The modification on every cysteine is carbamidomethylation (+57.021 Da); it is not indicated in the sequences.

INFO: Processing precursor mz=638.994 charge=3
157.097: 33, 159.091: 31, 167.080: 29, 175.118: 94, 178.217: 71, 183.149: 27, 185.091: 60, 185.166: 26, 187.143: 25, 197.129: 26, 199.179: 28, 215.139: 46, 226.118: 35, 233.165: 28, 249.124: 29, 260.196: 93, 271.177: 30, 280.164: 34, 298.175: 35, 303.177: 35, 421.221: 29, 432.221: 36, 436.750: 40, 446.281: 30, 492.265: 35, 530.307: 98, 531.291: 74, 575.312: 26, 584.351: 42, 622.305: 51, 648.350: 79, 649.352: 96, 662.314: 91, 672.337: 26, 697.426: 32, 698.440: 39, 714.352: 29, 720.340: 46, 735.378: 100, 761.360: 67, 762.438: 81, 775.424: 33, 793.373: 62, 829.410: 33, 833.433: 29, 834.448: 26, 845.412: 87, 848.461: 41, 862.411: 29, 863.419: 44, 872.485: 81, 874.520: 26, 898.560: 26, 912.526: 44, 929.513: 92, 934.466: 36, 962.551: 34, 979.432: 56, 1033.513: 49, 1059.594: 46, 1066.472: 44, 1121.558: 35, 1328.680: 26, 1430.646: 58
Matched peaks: {"260.20": "y2 +LK", "446.28": "y3 +W", "575.31": "y4 +E", "775.42": "y6 +SL", "872.49": "y7 +P", "436.75": "y7²⁺", "929.51": "y8 +G", "197.13": "b2 +VP", "421.22": "b4 +SH", "761.36": "b7 +PQD", "662.31": "b13-NH3²⁺", "280.16": "internal-PSL-H2O", "298.18": "internal-PSL", "159.09": "immonium W"}
Proposed peptide: VPSHPQDPQGPSLEWLK
Conf.: 99%
Modifications: none | Formula: C87H131N23O26 | Matched intensity: 24% | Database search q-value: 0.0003 | Protein match: NADH dehydrogenase [ubiquinone] 1 alpha subcomplex subunit 3 (NDUFA3, O95167) | Order not fixed by the main ion series: V1-P2, S3-H4, P5-D7, P8-Q9, S12-L13, L16-K17

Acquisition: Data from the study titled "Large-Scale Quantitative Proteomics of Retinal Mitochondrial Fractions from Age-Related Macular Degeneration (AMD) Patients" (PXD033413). The sample originates from Homo sapiens. Sample conditions: material: retinal pigment epithelium, organelle-enriched fraction; clinical group: early AMD (Minnesota Grading System stage 2). Digestion: trypsin. Data were collected on Orbitrap Fusion Lumos.